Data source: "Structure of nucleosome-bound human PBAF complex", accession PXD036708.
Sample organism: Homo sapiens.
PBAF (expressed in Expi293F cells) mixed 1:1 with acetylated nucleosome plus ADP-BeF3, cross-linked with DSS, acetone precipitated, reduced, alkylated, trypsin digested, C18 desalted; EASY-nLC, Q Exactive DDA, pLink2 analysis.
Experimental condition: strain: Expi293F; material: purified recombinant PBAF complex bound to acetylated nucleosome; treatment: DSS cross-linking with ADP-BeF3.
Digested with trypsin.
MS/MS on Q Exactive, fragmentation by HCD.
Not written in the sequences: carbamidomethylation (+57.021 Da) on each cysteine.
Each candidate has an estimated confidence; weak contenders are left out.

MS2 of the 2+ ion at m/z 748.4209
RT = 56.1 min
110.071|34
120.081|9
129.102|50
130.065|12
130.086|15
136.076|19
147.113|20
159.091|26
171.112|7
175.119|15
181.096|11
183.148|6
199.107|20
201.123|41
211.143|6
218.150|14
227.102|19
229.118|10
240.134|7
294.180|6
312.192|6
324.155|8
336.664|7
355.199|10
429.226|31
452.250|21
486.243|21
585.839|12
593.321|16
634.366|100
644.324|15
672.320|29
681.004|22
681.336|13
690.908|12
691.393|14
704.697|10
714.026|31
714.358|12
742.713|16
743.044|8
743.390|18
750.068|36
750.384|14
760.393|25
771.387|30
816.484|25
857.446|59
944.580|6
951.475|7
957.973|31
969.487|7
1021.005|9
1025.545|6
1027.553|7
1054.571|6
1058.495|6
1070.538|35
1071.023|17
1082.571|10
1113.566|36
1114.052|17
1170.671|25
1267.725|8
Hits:
* DLPPEKPLTSSLAK - near certain
Mods: none; Calculated mass: 1494.8294 Da; Precursor mass error: -1.4 ppm; Backbone bonds with an ion: 7 of 13; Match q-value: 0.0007; Source protein: Bromodomain-containing protein 7 (BRD7, Q9NPI1); Protein positions: 114-127; Organism: Homo sapiens; Neutral mass: 1494.827 Da; Stretches of unproven order: P4-E5, P7-L12
Peak identities:
129.102 y1-H2O
130.086 y1-NH3
147.113 y1
201.123 a2
218.150 y2
229.118 b2
294.180 internal PLT-H2O
312.192 internal PLT
324.155 internal PPE
355.199 internal PEK
452.250 internal PPEK
585.839 y11 2+
634.366 y12 2+
690.908 y13 2+
760.393 b7-NH3
816.484 y8
944.580 y9
1170.671 y11
1267.725 y12